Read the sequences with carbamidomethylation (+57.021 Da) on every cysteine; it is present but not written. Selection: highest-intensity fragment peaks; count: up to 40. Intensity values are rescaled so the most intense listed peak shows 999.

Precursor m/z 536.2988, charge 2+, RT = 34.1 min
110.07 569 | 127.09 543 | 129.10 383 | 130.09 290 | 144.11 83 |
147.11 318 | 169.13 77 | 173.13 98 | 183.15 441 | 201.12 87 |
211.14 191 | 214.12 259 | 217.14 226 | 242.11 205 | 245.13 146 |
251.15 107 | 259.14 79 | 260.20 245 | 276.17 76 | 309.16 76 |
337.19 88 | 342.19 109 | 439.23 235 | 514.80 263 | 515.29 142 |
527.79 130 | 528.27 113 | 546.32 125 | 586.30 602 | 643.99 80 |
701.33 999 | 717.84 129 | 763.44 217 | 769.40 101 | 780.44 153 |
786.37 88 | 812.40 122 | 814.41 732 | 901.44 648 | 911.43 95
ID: HK(carb)AGFLDLK - 35%; or another sequence or form - 65%
Observed mass: 1070.583 Da
Assignments: y1 147.11, y2 260.20, y7 763.44, b2 309.16, b7 812.40, y1-H2O 129.10, y1-NH3 130.09, p-NH3^2 527.79, imm(H) 110.07

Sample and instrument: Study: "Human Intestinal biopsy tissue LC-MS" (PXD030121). Material from Homo sapiens was analysed. Experimental condition: material: colon biopsy tissue; clinical group: severe ulcerative colitis; treatment: none (no infliximab history). The enzyme used for digestion was trypsin. Instrument and fragmentation method: Orbitrap Exploris 480, HCD.